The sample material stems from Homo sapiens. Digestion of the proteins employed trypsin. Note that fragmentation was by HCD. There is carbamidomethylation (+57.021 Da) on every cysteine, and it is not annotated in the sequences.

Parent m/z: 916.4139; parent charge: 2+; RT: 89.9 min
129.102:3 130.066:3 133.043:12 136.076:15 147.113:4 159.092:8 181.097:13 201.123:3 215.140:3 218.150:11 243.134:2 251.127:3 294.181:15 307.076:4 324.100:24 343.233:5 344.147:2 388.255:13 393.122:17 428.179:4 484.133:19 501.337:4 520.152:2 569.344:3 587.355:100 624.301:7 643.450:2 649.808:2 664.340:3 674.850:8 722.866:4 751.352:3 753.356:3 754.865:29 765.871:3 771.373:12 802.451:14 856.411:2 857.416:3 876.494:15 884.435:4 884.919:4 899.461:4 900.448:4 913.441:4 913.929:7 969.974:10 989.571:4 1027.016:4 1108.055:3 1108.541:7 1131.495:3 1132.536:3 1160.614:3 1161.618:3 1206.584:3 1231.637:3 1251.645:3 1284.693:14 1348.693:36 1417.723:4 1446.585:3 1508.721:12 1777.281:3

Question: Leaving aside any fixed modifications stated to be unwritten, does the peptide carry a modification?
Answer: Yes, the peptide bears oxidation on M6.

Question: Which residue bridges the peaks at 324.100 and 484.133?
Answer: The match is cysteine (C) with carbamidomethylation: gap 160.033, residue mass 160.031.

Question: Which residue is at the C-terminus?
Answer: K (lysine).

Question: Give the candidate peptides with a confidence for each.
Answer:
1) YCCPDM[Oxidation]INNFLGLAK (prob. 0.99)

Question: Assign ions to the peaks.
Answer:
* 147.113 = y1
* 218.150 = y2
* 388.255 = y4
* 501.337 = y5
* 876.494 = y8
* 989.571 = y9
* 1251.645 = y11
* 1348.693 = y12
* 674.850 = y12++
* 1508.721 = y13
* 754.865 = y13++
* 324.100 = b2
* 484.133 = b3
* 129.102 = y1-H2O
* 201.123 = y2-NH3
* 1284.693 = y12-CH4SO
* 722.866 = y13-CH4SO++
* 520.152 = CPDM[Oxidation] internal
* 133.043 = immonium C(cam)
* 136.076 = immonium Y

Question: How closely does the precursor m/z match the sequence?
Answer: The deviation from the calculated m/z of 916.4124 is +1.6 ppm.

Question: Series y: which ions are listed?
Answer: y1, y2, y4, y5, y8, y9, y11, y12 and y13.

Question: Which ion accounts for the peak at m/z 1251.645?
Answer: The ion y11 accounts for m/z 1251.645: the last 11 residues (DMINNFLGLAK), charge 1+.

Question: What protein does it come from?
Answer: Zinc finger protein 280D (ZNF280D, Q6N043), residues 261 to 275.